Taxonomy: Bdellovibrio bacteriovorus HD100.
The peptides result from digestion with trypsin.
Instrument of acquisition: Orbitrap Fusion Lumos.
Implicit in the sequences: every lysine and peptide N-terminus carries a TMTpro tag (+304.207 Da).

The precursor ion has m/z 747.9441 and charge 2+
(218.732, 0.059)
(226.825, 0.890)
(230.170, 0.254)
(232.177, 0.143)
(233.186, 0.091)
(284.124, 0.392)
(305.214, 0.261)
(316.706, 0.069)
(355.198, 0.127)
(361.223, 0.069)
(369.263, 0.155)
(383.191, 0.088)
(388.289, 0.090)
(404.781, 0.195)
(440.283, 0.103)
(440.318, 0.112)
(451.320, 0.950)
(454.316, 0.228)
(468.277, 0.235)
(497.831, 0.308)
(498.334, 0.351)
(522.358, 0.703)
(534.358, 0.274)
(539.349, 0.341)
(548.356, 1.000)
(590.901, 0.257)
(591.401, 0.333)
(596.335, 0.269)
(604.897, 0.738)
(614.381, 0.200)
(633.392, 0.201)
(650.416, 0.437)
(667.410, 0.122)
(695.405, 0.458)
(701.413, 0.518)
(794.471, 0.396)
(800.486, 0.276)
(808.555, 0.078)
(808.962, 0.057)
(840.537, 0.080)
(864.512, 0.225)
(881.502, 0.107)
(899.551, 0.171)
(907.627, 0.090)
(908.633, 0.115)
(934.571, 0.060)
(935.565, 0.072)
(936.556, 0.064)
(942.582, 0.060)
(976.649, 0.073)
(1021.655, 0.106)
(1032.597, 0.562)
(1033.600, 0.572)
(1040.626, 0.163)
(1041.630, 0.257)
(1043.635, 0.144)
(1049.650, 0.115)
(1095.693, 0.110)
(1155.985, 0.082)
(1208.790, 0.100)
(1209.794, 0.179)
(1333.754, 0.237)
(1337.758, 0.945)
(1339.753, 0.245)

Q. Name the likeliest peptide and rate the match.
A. YQVVSYK (prob. 0.99)

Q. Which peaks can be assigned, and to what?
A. {"y1": 451.320, "y3": 701.413, "b3": 695.405, "b4": 794.471, "y4": 800.486, "b2": 596.335, "intact tag": 305.214, "b1": 468.277, "y2": 614.381, "y5": 899.551, "a3": 667.410, "b5": 881.502, "a1": 440.283}
Further peaks fit a co-eluting peptide: KAVSTLPADVQAK (3+), giving y2 522.358, y3 650.416, b2 808.555, y5 864.512, y7 1032.597, b5 1095.693, b6 1208.790, y10 1333.754